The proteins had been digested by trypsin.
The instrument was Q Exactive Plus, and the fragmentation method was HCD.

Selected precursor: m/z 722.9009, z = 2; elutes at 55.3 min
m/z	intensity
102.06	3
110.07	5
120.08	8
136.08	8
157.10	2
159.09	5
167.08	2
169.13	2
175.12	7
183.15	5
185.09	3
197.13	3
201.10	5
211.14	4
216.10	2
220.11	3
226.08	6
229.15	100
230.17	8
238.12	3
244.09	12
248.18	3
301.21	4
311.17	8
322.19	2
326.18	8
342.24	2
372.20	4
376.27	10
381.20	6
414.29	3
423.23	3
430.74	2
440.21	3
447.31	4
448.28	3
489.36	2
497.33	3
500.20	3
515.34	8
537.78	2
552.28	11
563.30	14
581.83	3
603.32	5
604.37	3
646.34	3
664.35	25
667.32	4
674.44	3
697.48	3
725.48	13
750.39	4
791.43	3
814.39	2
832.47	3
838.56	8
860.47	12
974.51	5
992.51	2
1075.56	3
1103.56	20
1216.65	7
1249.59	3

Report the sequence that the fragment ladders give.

In neutral form, the 2+ precursor at m/z 722.9009 has a mass of 1443.787 Da.

Take a proton (1.007) as the start and read the b series from the N-terminus:
b1 301.21: +300.20 = A with the terminal +229.16
b2 448.28: +147.07 = F
b3 563.30: +115.02 = D
b4 664.35: +101.05 = T
b6 860.47: +196.12 = a gap that fits P + V (order open)
b7 974.51: +114.04 = N
b8 1103.56: +129.05 = E
b9 1216.65: +113.09 = L/I
Gap from the last b ion to MH+ - H2O: 210.13 = a gap that fits L/I + P (order open)

Result: (tmt)-AFDT<196.12>NEL<210.13>, incomplete where a mass is shown. Each L may be isoleucine.

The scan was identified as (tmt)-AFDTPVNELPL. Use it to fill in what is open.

Gap 196.12 -> PV (196.121)
Gap 210.13 -> PL (210.137)
Its calculated mass is 1443.781 Da, and the precursor gives 1443.787.

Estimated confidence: high
Fragment annotation: {"229.15": "y2", "664.35": "b4", "1103.56": "b8", "563.30": "b3", "860.47": "b6", "244.09": "internal NE", "230.17": "tag ion", "311.17": "internal PVN", "120.08": "imm F", "1216.65": "b9", "226.08": "internal NE-H2O", "974.51": "b7", "211.14": "y2-H2O", "301.21": "b1", "646.34": "b4-H2O", "102.06": "imm E", "1075.56": "a8", "440.21": "internal PVNE", "197.13": "internal PV", "448.28": "b2", "832.47": "a6", "169.13": "internal PV-CO", "342.24": "y3", "216.10": "internal NE-CO"}